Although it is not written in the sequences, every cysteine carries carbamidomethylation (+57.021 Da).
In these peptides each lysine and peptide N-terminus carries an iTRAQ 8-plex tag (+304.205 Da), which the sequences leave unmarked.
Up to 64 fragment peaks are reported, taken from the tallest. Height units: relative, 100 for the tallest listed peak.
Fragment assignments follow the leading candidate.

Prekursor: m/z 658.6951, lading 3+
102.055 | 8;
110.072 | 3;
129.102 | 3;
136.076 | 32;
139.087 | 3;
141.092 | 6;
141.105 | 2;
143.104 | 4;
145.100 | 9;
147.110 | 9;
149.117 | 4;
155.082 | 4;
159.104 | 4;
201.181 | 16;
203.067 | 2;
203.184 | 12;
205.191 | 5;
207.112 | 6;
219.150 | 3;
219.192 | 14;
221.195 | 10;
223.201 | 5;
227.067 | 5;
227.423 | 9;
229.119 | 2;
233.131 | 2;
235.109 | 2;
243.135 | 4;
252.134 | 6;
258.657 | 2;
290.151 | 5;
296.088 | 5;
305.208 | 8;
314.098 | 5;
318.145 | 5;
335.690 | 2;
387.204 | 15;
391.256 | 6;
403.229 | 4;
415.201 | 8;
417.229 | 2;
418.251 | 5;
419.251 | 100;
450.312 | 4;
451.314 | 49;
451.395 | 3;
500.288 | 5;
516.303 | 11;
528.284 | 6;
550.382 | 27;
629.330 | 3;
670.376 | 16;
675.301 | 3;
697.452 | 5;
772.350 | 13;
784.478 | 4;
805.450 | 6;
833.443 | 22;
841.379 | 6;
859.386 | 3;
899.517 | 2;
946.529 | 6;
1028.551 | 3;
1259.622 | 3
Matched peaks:
| m/z | ion |
|---|---|
| 102.055 | imm(E) |
| 136.076 | imm(Y) |
| 155.082 | int. PG |
| 203.067 | int. DS |
| 252.134 | int. PPG |
| 305.208 | intact tag |
| 391.256 | a1 |
| 419.251 | b1 |
| 451.314 | y1 |
| 516.303 | b2 |
| 550.382 | y2 |
| 670.376 | b4 |
| 697.452 | y3 |
| 784.478 | y4 |
| 805.450 | a5 |
| 833.443 | b5 |
| 899.517 | y5 |
| 946.529 | b6 |
| 1028.551 | y6 |
| 1259.622 | b9-18 |
Proposed peptide: NPPGYLEDSFVK
Confidence: 0.99
Could also be: -
Monoisotopic mass: 1973.0720 Da; Explained intensity: 57%; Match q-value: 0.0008; Neutral mass: 1973.063 Da

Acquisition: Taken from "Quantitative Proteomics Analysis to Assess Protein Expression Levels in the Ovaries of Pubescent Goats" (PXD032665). The sample under study is from Capra hircus. The digesting enzyme was trypsin. MS instrument: Q Exactive HF.